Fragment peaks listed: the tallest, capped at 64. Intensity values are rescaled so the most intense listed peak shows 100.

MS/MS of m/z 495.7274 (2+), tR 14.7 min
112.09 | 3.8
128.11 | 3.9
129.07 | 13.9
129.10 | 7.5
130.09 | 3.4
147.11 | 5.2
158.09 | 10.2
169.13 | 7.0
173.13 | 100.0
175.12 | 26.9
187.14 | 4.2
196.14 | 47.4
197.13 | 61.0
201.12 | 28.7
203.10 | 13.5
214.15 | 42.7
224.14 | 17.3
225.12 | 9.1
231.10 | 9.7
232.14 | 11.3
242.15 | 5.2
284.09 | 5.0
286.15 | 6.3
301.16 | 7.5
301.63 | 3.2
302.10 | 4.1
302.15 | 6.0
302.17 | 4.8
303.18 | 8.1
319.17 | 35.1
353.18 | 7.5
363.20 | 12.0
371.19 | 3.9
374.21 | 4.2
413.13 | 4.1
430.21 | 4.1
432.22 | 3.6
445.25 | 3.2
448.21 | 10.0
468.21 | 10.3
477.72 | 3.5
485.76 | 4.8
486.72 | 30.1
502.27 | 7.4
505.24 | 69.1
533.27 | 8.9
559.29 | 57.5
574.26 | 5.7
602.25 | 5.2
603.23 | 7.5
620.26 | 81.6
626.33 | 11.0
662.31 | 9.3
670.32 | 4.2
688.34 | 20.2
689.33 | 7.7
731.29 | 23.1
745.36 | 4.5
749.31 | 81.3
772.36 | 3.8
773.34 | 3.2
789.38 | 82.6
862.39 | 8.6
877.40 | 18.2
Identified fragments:
ion	m/z
y1	175.12
y2	232.14
y3	319.17
y4	448.21
y5	505.24
y6	620.26
y7	749.31
y8	862.39
b2	242.15
b3	371.19
y1-NH3	158.09
y3-H2O	301.16
y3-NH3	302.15
y4-H2O	430.21
y6-H2O	602.25
y6-NH3	603.23
y6-H2O 2+	301.63
y7-H2O	731.29
b2-H2O	224.14
b2-NH3	225.12
b3-H2O	353.18
b4-H2O	468.21
a2	214.15
prec-H2O 2+	486.72
int(EN[Deamidated]G-H2O)	284.09
int(EN[Deamidated]G)	302.10
imm. R-NH3	112.09
Interpretation: QIEN[Deamidated]GESGR (confidence 99%)
Modifications: deamidation on N4 | Calculated monoisotopic mass: 989.4414 Da | Mass error: -1.2 ppm | Intensity explained: 47% | Cleavages seen: 8 of 8 | Protein: Ubiquitin carboxyl-terminal hydrolase 11 (USP11, P51784) | Location: 84-92

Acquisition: The biological material was derived from Homo sapiens. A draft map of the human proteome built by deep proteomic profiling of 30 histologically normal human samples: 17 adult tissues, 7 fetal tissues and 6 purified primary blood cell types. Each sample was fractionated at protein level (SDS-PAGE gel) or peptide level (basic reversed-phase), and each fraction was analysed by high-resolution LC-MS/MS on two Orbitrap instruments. Conditions of this sample: clinical group: histologically normal; time: adult; material: ovary; extract: SDS-PAGE gel protein fractionation; method: gel fractionation, LTQ Orbitrap Elite; fraction: 08. Cleaved with trypsin. Fragmentation technique: HCD.